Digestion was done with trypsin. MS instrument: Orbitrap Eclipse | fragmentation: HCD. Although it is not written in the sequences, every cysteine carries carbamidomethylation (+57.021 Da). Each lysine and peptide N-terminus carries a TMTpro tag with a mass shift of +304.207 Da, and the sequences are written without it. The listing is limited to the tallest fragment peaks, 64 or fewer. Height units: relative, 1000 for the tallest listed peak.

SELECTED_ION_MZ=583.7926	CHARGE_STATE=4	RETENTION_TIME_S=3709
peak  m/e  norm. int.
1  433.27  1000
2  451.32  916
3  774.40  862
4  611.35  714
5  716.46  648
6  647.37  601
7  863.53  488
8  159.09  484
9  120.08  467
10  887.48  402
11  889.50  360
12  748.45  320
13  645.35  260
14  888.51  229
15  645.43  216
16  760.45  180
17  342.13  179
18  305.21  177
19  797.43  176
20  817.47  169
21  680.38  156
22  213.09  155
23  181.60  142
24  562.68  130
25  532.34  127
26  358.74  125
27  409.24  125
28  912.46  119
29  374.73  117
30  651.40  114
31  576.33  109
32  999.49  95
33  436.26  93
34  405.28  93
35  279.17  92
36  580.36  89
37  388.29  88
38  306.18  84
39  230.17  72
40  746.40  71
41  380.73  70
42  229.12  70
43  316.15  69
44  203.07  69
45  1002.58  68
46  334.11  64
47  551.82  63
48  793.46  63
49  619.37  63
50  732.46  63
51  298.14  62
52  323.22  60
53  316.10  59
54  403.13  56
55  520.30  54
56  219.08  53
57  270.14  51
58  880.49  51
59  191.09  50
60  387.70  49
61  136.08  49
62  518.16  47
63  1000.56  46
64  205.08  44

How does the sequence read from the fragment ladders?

With a charge of 4+, the precursor at m/z 583.7926 amounts to 2331.141 Da as a neutral molecule.

y ions in order from the C-terminus, measured from water plus a proton (19.018):
y1 451.32: +432.30 = K(+304.21)
y2 611.35: +160.03 = C(+57.02)
y3 797.43: +186.08 = W
y4 912.46: +115.03 = D
y5 999.49: +87.03 = S
What is left from the last y ion to MH+: 1332.66 = unidentified residues

b series, read from the N-terminus, beginning at a proton (1.007):
b1 433.27: +432.26 = Q with the terminal +304.21
b3 645.35: +212.08 = a gap that may be D + P (this step gives no order)
b4 774.40: +129.05 = E
b5 887.48: +113.08 = L/I
b6 1000.56: +113.08 = L/I

The complement of y 999.49 lies 333.11 from b 1000.56: a gap that may be M(+15.99) + W (this step gives no order)

That gives Q<212.08>ELL<333.11>SDWCK; these steps do not settle the rest. Mass does not tell L from I, so L stands for either.

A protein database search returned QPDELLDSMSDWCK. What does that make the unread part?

PD weighs 212.080, for the gap of 212.08.
DSM weighs 333.099, for the gap of 333.11.
Its calculated mass is 2331.137 Da, and the precursor gives 2331.141.

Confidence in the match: 0.99
Peak identities: 433.27 (b1+), 451.32 (y1+), 774.40 (b4+), 611.35 (y2+), 159.09 (immonium W), 887.48 (b5+), 645.35 (b3+), 342.13 (int. PDE), 305.21 (tag ion), 797.43 (y3+), 213.09 (int. PD), 912.46 (y4+), 999.49 (y5+), 405.28 (a1+), 306.18 (y2++), 746.40 (a4+), 229.12 (int. LD), 316.15 (int. LDS), 203.07 (int. DS), 334.11 (int. DSM), 298.14 (int. LDS-H2O), 316.10 (int. DSM-H2O), 219.08 (int. SM), 191.09 (int. SM-CO), 1000.56 (b6+)